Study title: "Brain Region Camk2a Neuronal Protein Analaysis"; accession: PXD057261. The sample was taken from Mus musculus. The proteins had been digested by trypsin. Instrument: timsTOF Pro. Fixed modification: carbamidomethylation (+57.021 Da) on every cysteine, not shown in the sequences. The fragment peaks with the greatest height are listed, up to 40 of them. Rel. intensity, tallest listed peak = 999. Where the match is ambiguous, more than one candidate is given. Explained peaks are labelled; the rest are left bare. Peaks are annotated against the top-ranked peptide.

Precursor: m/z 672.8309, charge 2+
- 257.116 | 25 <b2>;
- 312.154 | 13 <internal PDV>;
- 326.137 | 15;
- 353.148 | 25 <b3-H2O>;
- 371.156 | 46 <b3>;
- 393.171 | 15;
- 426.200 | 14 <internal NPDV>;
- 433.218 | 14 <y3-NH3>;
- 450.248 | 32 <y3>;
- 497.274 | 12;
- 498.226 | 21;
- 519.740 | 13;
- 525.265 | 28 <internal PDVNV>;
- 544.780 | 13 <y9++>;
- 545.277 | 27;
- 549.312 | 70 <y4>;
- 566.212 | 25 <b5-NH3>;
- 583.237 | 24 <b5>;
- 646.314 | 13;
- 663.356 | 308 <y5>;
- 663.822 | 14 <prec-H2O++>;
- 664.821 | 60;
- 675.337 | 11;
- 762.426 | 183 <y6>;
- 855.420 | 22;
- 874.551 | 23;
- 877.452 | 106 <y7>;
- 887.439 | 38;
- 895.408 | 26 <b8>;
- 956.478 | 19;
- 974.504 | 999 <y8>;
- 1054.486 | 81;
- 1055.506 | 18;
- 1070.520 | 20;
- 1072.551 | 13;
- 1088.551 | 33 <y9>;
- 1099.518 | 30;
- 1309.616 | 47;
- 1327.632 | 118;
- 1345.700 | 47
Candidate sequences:
  (+27.99)-DLNPDVNVFQR (confidence 0.80)
Observed mass: 1343.647 Da